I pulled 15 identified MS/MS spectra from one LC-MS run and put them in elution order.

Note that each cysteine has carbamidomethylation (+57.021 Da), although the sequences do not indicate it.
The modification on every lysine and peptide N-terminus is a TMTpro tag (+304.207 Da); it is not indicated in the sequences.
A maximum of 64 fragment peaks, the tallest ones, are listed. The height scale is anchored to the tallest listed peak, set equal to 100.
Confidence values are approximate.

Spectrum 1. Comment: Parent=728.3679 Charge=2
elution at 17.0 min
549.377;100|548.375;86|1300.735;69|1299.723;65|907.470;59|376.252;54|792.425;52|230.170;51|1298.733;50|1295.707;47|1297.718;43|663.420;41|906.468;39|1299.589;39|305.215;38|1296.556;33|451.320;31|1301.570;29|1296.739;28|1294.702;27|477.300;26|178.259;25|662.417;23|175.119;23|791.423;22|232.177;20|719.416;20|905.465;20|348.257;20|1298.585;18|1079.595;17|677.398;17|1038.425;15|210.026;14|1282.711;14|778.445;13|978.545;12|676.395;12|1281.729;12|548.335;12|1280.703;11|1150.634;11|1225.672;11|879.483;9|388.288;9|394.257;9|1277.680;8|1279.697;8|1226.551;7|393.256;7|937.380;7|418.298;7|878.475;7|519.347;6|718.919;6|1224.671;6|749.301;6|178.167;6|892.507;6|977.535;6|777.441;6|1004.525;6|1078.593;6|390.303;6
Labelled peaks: 175.12 is y1, 305.22 is intact tag, 390.30 is a1, 418.30 is b1, 519.35 is b2, 749.30 is y6, 892.51 is b6, 937.38 is y8, 1038.43 is y9
Possible sequences:
* LTSTGQCNDR - 0.90
Chemical formula: C51[13C]7H99N17[15N]2O22S
Precursor error: +7.1 ppm
Intensity explained: 8%
Probable second peptide in the scan: ATAQDNPK, charge 2, m/z 726.92; its peaks: 451.32 is y1, 477.30 is b2, 548.34 is b3, 548.38 is y2, 662.42 is y3, 676.40 is b4, 777.44 is y4, 791.42 is b5, 905.47 is b6

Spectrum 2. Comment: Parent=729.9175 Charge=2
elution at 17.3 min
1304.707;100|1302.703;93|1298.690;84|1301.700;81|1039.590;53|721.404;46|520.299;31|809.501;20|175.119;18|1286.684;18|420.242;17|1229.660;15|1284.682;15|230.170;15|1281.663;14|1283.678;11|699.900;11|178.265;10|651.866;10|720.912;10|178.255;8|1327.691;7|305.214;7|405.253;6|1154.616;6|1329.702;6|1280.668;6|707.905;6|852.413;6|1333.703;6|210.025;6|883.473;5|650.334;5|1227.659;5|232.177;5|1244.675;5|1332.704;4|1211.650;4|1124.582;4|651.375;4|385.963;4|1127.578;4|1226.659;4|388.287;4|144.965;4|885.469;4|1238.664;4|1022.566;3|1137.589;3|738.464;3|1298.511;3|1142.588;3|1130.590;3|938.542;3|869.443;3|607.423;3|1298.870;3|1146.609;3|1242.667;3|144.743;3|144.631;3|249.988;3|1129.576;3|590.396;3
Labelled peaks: 175.12 is y1, 305.21 is intact tag, 405.25 is y4^2, 420.24 is b1, 520.30 is y6^2, 590.40 is y2-NH3, 607.42 is y2, 650.33 is b3, 720.91 is parent-H2O^2, 721.40 is parent-NH3^2, 738.46 is y3, 809.50 is y4, 852.41 is b5, 938.54 is y5, 1022.57 is y6-NH3, 1039.59 is y6
Possible sequences:
* DTEAMKR - 0.99
Chemical formula: C49[13C]14H109N13[15N]4O19S
Precursor error: +3.2 ppm
Intensity explained: 27%

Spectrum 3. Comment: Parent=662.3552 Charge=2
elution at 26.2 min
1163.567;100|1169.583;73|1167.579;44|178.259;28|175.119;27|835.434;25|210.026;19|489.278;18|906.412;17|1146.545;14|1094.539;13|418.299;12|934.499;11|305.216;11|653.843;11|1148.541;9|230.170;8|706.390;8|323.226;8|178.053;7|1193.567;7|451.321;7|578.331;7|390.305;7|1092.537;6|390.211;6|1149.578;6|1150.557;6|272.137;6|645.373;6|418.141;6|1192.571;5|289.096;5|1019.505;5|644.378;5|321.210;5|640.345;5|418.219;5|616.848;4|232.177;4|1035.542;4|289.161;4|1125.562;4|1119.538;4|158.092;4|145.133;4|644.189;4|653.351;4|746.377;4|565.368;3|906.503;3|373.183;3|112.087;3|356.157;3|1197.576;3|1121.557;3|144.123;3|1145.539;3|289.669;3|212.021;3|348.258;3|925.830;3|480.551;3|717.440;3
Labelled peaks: 112.09 is imm. R-NH3, 158.09 is y1-NH3, 175.12 is y1, 272.14 is y2-NH3, 289.16 is y2, 305.22 is intact tag, 373.18 is y3-NH3, 390.21 is y3, 390.31 is a1, 418.14 is int CQE, 418.30 is b1, 489.28 is y4, 578.33 is b2, 653.35 is parent-H2O^2, 653.84 is parent-NH3^2, 706.39 is b3, 746.38 is y6, 835.43 is b4, 906.41 is y7, 906.50 is a5, 934.50 is b5, 1035.54 is b6, 1149.58 is b7
Possible sequences:
* LCQEVTNR - 0.99
Chemical formula: C48[13C]7H95N15[15N]2O18S
Precursor error: +1.6 ppm
Intensity explained: 31%

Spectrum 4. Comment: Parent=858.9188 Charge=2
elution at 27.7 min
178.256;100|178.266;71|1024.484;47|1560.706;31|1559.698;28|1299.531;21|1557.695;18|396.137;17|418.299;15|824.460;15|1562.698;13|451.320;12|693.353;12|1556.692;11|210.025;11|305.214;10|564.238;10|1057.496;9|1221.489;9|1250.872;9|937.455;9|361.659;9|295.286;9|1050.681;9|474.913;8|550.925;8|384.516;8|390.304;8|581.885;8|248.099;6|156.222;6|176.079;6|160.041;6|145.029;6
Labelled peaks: 305.21 is intact tag, 390.30 is a1, 418.30 is b1, 693.35 is b3, 937.46 is y9, 1024.48 is y10, 1057.50 is b6, 1299.53 is y12
Possible sequences:
* LCDSYNTAQAGGR - 0.90
Chemical formula: C64[13C]7H114N20[15N]2O25S
Precursor error: +0.5 ppm
Intensity explained: 23%

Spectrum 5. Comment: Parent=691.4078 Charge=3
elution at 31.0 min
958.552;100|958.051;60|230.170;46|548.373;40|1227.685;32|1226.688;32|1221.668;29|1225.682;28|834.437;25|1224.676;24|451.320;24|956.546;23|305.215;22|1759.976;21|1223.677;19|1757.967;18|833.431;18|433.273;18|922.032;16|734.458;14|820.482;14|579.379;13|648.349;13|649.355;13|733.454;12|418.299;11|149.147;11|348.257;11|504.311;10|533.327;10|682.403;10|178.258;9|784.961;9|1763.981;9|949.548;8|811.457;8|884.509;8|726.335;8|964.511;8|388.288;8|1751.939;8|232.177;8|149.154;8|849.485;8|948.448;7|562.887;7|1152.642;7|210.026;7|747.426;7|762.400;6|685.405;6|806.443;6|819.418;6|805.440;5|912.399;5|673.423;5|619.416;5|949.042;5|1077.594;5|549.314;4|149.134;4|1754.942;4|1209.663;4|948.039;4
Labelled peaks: 305.22 is intact tag, 433.27 is b1, 451.32 is y1, 504.31 is b2, 562.89 is y4^2, 579.38 is y2, 685.41 is parent-H2O^3, 747.43 is b8^2, 784.96 is y8^2, 811.46 is b9^2, 819.42 is b5, 820.48 is y9^2
Possible sequences:
* QAGEEEKLQK - 0.90
Chemical formula: C72[13C]21H157N17[15N]6O28
Precursor error: -3.8 ppm
Intensity explained: 15%
Probable second peptide in the scan: LDDGGAPK, charge 2, m/z 690.90; its peaks: 533.33 is b2, 548.37 is y2, 648.35 is b3, 733.45 is y5, 762.40 is b5, 833.43 is b6

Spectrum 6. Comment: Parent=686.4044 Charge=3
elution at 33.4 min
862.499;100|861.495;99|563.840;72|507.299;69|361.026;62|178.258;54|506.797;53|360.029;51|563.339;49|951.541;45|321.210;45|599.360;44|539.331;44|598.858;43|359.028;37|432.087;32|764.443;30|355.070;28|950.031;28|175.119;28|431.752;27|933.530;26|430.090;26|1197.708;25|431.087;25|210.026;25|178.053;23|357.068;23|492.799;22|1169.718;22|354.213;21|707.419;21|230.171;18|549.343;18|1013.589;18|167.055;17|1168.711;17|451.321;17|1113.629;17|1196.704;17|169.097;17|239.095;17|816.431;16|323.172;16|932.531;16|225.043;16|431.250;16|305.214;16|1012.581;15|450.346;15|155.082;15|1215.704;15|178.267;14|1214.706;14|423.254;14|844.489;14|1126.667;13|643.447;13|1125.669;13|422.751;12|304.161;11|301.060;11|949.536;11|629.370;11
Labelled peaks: 175.12 is y1, 305.21 is intact tag, 323.17 is int APGP, 354.21 is y7^2, 422.75 is b5^2, 431.25 is y9^2, 506.80 is b7^2, 539.33 is y5, 563.34 is b8^2, 598.86 is b9^2, 599.36 is b9^2 iso1, 629.37 is b3-NH3, 707.42 is y7, 764.44 is y8, 844.49 is b5, 861.50 is y9, 862.50 is y9 iso1, 932.53 is y10, 933.53 is b17-NH3^2, 1012.58 is b7, 1013.59 is b7 iso1, 1125.67 is b8, 1126.67 is b8 iso1, 1168.71 is a9, 1169.72 is a9 iso1, 1196.70 is b9
Possible sequences:
* RGQPTPALAPGPAPAPVR - 0.90
Chemical formula: C86[13C]7H154N26[15N]2O24
Precursor error: +2.3 ppm
Intensity explained: 43%

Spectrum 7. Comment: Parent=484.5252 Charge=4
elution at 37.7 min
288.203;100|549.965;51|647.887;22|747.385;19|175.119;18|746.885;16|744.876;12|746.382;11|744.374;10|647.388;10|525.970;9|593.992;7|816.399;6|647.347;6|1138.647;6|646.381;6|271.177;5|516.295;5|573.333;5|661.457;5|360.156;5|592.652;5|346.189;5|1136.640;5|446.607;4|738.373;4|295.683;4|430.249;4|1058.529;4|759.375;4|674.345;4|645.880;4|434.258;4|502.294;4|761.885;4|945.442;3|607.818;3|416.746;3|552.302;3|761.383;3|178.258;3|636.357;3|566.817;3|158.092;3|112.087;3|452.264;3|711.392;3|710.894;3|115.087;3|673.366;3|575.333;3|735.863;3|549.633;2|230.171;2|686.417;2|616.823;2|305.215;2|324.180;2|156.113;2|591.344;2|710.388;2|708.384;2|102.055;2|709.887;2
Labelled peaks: 102.06 is imm. E, 112.09 is imm. R-NH3, 158.09 is y1-NH3, 175.12 is y1, 271.18 is y2-NH3, 288.20 is y2, 295.68 is b2^2, 305.22 is intact tag, 324.18 is y5^2, 360.16 is int PFD, 416.75 is b4^2, 430.25 is b8^3, 434.26 is b1, 452.26 is b5^2, 516.30 is b6^2, 549.97 is b11^3, 552.30 is y9^2, 566.82 is b7^2, 573.33 is b2-NH3, 607.82 is y10-H2O^2, 616.82 is y10^2, 636.36 is b8-NH3^2, 647.35 is y5, 673.37 is y11^2, 686.42 is b3-NH3
Possible sequences:
* ERLEAQTRPFDIR - 0.99
Chemical formula: C78[13C]7H140N24[15N]2O25
Precursor error: +3.0 ppm
Intensity explained: 52%

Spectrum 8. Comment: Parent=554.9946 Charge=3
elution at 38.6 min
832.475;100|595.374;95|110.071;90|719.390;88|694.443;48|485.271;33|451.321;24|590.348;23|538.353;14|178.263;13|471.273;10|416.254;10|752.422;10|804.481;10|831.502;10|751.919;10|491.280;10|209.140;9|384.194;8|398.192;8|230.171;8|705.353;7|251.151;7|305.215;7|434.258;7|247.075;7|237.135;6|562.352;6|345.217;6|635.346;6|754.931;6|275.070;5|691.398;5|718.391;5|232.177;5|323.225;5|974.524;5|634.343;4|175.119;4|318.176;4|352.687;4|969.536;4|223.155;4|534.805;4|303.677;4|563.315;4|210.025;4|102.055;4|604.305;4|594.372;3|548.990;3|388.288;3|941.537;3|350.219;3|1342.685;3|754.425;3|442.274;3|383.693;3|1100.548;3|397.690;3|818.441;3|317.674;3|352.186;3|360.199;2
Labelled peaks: 102.06 is imm. E, 110.07 is imm. H, 209.14 is int HV-CO, 223.16 is int LH-CO, 237.14 is int HV, 251.15 is int LH, 305.22 is intact tag, 350.22 is int LHV, 416.25 is y5^2, 434.26 is b1, 451.32 is y1, 485.27 is b6^2, 491.28 is b2, 534.81 is b7^2, 538.35 is y2, 548.99 is parent-H2O^3, 562.35 is a3, 563.32 is b8^2, 590.35 is b3, 595.37 is y3, 691.40 is a4, 694.44 is y4, 719.39 is b4, 804.48 is a5, 831.50 is y5, 832.48 is b5, 941.54 is a6, 969.54 is b6
Possible sequences:
* EGVELHVGSK - 0.99
Chemical formula: C61[13C]14H125N15[15N]4O22
Precursor error: +1.3 ppm
Intensity explained: 77%

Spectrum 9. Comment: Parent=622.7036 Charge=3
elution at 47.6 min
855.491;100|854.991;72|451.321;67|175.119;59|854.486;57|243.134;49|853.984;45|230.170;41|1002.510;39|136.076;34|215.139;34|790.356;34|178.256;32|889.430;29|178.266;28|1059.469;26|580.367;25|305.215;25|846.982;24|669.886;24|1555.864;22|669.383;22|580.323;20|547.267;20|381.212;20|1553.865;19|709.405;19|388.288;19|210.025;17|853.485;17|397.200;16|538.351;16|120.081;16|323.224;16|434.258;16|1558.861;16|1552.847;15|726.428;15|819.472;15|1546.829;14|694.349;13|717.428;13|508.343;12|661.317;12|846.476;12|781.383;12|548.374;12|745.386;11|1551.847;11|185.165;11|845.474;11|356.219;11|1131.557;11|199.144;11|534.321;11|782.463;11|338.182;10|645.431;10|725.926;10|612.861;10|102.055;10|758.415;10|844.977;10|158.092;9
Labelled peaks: 102.06 is imm. E, 158.09 is y1-NH3, 175.12 is y1, 305.22 is intact tag, 434.26 is b1, 538.35 is y6^2, 669.38 is b6^2, 669.89 is b6^2 iso1, 725.93 is b7^2, 726.43 is b7^2 iso1, 782.46 is b8^2
Possible sequences:
* ELEDKNILQR - 0.90
Chemical formula: C69[13C]14H142N18[15N]4O25
Precursor error: +1.2 ppm
Intensity explained: 15%

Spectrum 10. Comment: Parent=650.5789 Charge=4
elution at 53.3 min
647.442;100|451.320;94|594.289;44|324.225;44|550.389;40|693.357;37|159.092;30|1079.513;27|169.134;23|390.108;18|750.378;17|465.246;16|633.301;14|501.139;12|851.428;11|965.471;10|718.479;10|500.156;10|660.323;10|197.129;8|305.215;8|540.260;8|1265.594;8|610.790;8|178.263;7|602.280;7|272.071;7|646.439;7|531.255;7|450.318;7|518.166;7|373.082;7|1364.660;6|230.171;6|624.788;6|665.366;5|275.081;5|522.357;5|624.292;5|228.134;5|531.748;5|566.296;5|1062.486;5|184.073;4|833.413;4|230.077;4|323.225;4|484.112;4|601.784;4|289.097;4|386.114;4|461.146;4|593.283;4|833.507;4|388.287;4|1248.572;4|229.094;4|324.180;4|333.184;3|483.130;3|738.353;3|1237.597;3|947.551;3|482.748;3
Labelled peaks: 159.09 is imm. W, 169.13 is int PV-CO, 197.13 is int PV, 228.13 is int VQ, 229.09 is int NN, 230.08 is int ND, 275.08 is int CN, 289.10 is int QC, 305.22 is intact tag, 324.23 is y3^2, 390.11 is int CND, 451.32 is y1, 461.15 is int CNDA, 465.25 is b1, 518.17 is int QCND, 550.39 is y2, 566.30 is a2, 594.29 is b2, 647.44 is y3, 665.37 is a3, 693.36 is b3, 718.48 is y4, 750.38 is b4, 833.41 is b5-H2O, 833.51 is y5, 851.43 is b5, 947.55 is y6, 965.47 is b6, 1062.49 is b7-NH3, 1079.51 is b7, 1237.60 is a8, 1248.57 is b8-NH3, 1265.59 is b8, 1364.66 is b9
Possible sequences:
* CEVGTNNWVQCNDAPVK - 0.99
Chemical formula: C98[13C]14H177N27[15N]4O35S2
Precursor error: +1.9 ppm
Intensity explained: 77%

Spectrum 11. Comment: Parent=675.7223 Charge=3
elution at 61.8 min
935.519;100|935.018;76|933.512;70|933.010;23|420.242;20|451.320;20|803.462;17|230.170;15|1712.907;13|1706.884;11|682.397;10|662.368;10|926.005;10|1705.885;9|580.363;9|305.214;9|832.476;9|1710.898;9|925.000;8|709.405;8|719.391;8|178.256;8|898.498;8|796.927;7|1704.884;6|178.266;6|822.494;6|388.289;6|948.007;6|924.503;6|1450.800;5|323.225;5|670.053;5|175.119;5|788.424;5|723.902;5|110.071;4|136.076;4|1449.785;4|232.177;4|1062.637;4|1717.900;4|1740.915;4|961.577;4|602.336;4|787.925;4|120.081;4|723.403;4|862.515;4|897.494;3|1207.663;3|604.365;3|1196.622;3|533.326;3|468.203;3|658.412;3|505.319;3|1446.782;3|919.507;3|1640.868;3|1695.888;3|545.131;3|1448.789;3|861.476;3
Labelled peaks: 305.21 is intact tag, 420.24 is b1, 451.32 is y1, 533.33 is b2, 580.36 is y2, 602.34 is b8^2, 662.37 is b3, 682.40 is y9^2, 709.41 is y3, 719.39 is b4, 723.40 is b10^2, 723.90 is b10^2 iso1, 787.93 is b11^2, 788.42 is b11^2 iso1, 803.46 is y11^2, 822.49 is y4, 832.48 is b5, 919.51 is b6
Possible sequences:
* DLEGLSQRLEEK - 0.99
Chemical formula: C75[13C]14H151N19[15N]4O29
Precursor error: +2.5 ppm
Intensity explained: 24%

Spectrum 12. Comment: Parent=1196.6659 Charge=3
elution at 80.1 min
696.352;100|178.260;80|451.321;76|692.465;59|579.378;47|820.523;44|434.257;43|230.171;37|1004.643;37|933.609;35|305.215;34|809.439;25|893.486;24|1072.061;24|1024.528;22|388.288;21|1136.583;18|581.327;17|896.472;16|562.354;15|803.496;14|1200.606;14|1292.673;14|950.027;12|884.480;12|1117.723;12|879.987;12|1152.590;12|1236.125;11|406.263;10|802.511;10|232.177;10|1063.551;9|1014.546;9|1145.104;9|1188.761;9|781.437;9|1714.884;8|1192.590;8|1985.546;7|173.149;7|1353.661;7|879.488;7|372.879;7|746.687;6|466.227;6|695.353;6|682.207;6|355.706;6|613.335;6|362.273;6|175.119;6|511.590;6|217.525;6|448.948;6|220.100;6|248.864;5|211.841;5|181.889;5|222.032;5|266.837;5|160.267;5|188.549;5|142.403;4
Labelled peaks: 305.22 is intact tag, 406.26 is a1, 434.26 is b1, 451.32 is y1, 562.35 is y2-NH3, 579.38 is y2, 581.33 is b2, 692.47 is y3, 696.35 is b3, 781.44 is a4, 802.51 is y4-H2O, 803.50 is y4-NH3, 809.44 is b4, 820.52 is y4, 884.48 is b10-H2O^2, 893.49 is b10^2, 896.47 is b5, 933.61 is y5, 950.03 is b11^2, 1004.64 is y6, 1014.55 is b12^2, 1024.53 is b6, 1063.55 is b13-NH3^2, 1072.06 is b13^2, 1117.72 is y7, 1136.58 is b14^2, 1152.59 is b7, 1188.76 is y8, 1200.61 is b15^2, 1236.13 is b16^2, 1292.67 is b17^2, 1353.66 is b9
Possible sequences:
* EFDISQQNSKIEDEQALALQLQK - 0.99
Chemical formula: C139[13C]21H262N34[15N]6O51
Precursor error: +2.6 ppm
Intensity explained: 71%

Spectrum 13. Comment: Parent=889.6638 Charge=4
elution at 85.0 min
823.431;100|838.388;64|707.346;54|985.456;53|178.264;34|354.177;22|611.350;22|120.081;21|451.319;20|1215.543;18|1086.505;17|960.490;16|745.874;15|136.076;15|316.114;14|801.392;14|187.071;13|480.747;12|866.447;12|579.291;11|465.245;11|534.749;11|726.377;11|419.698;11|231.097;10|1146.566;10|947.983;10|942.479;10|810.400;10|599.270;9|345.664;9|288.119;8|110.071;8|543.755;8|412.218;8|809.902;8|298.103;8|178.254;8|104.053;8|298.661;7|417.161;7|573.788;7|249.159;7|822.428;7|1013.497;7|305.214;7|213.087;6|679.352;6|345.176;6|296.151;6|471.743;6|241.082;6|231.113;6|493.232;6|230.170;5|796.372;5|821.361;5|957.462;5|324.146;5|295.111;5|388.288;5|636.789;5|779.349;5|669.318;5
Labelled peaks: 104.05 is imm. M, 110.07 is imm. H, 120.08 is imm. F, 136.08 is imm. Y, 187.07 is int EG, 213.09 is int PD, 231.10 is int TE, 288.12 is int TEG, 295.11 is int MY, 296.15 is int WH-CO, 298.10 is int EGE-H2O, 305.21 is intact tag, 316.11 is int EGE, 324.15 is int WH, 345.18 is int GSTV, 412.22 is y4^2, 417.16 is int TEGE, 451.32 is y1, 465.25 is b1, 471.74 is y5-H2O^2, 480.75 is y5^2, 573.79 is y6^2, 579.29 is b2, 611.35 is y2, 679.35 is a3, 707.35 is b3, 726.38 is y3, 745.87 is y10^2, 801.39 is y11-NH3^2, 809.90 is y11^2, 810.40 is y11^2 iso1, 821.36 is b4-NH3, 823.43 is y4, 838.39 is b4, 866.45 is y12^2, 942.48 is y5-H2O, 947.98 is y13^2, 957.46 is a5, 960.49 is y5, 985.46 is b5, 1013.50 is y14^2, 1086.51 is b6, 1146.57 is y6, 1215.54 is b7
Possible sequences:
* CNQMFTEGEEMYLQGSTVWHPDCK - 0.99
Chemical formula: C141[13C]14H233N35[15N]4O48S4
Precursor error: +1.0 ppm
Intensity explained: 79%

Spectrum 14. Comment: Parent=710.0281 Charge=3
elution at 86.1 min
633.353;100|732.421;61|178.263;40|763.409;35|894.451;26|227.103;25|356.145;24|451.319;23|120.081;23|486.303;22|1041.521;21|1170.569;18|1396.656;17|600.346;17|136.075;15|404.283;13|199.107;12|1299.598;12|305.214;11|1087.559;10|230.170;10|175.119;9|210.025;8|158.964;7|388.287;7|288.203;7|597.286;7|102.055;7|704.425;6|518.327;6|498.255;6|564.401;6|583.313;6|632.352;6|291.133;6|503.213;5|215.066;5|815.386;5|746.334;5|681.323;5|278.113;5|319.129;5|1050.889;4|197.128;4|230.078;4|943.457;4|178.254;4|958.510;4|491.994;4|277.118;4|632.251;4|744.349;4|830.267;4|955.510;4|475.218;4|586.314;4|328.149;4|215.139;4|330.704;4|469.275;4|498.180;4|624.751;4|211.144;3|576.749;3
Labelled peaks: 102.06 is imm. E, 120.08 is imm. F, 136.08 is imm. Y, 175.12 is y1, 197.13 is int VP, 199.11 is int PE-CO, 211.14 is int PL, 215.14 is int LT, 227.10 is int PE, 230.08 is int ND, 277.12 is int EF, 278.11 is int YN, 305.21 is intact tag, 356.15 is int PEE, 404.28 is b1, 469.28 is y4-NH3, 486.30 is y4, 503.21 is int PEEF, 518.33 is b2, 600.35 is y5, 633.35 is b3, 704.43 is a4, 732.42 is b4, 763.41 is y6, 894.45 is y7, 958.51 is b6, 1041.52 is y8, 1087.56 is b7, 1170.57 is y9, 1299.60 is y10, 1396.66 is y11
Possible sequences:
* VNDVPEEFMYNPLTR - 0.99
Chemical formula: C89[13C]7H147N21[15N]2O29S
Precursor error: -0.3 ppm
Intensity explained: 71%

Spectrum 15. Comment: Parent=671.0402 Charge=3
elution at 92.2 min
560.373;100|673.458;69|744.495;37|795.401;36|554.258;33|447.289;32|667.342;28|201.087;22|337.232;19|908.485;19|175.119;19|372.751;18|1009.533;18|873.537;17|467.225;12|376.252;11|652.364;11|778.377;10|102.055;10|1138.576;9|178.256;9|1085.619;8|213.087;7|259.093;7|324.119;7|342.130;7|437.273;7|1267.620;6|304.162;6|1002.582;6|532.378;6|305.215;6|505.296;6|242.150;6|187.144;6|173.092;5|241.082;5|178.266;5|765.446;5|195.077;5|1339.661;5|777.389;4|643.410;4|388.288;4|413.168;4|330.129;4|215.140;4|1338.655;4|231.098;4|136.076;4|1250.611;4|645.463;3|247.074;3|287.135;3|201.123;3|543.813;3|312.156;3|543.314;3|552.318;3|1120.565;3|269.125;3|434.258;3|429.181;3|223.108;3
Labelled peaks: 102.06 is imm. E, 136.08 is imm. Y, 173.09 is int AE-CO, 175.12 is y1, 187.14 is int TL-CO, 201.09 is int AE, 201.12 is int LS, 213.09 is int ET-H2O, 215.14 is int TL, 231.10 is int ET, 241.08 is int EE-H2O, 242.15 is int LQ, 259.09 is int EE, 287.14 is y2-NH3, 304.16 is y2, 305.22 is intact tag, 330.13 is int AEE, 376.25 is b1, 447.29 is b2, 467.23 is y3, 532.38 is a3, 554.26 is y4, 560.37 is b3, 645.46 is a4, 667.34 is y5, 673.46 is b4, 744.50 is b5, 777.39 is y6-H2O, 778.38 is y6-NH3, 795.40 is y6, 873.54 is b6, 908.49 is y7, 1002.58 is b7, 1009.53 is y8, 1085.62 is b8-H2O, 1120.57 is y9-H2O, 1138.58 is y9, 1267.62 is y10, 1338.66 is y11, 1339.66 is y11 iso1
Possible sequences:
* AALIAEETLQLSYER - 0.99
Chemical formula: C83[13C]7H148N20[15N]2O29
Precursor error: +1.5 ppm
Intensity explained: 81%

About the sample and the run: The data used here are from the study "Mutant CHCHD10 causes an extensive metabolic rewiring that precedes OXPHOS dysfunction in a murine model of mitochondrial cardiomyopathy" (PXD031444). Sample species: Mus musculus. Sample details: material: heart. Proteins were proteolysed with trypsin. Mass spectrometer: Orbitrap Fusion Lumos. Fragmentation method: HCD.